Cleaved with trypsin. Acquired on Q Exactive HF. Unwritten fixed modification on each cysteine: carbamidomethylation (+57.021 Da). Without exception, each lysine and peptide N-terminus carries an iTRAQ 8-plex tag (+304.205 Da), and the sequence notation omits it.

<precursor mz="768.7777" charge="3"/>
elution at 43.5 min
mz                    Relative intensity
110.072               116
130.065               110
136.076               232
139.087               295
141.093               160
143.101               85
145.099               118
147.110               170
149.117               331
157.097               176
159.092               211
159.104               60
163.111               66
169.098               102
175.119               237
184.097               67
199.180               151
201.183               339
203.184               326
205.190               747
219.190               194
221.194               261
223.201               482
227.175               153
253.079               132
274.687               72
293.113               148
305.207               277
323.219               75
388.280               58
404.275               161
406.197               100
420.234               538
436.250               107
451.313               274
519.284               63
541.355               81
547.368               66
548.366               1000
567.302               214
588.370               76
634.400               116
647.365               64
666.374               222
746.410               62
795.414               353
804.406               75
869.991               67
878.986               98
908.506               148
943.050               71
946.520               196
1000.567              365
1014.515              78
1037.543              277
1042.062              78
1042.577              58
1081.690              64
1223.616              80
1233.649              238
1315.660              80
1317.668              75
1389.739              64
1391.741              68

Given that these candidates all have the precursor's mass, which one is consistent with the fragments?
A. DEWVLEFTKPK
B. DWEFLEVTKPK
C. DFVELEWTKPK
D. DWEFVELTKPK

C

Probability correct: 0.99
Annotated peaks: 159.092 (Imm-W), 274.687 (y2²⁺), 420.234 (b1), 451.313 (y1), 541.355 (y4²⁺), 548.366 (y2), 567.302 (b2), 634.400 (y5²⁺), 666.374 (b3), 795.414 (b4), 869.991 (b9-H2O²⁺), 878.986 (b9²⁺), 908.506 (b5), 943.050 (y10²⁺), 1037.543 (b6), 1223.616 (b7)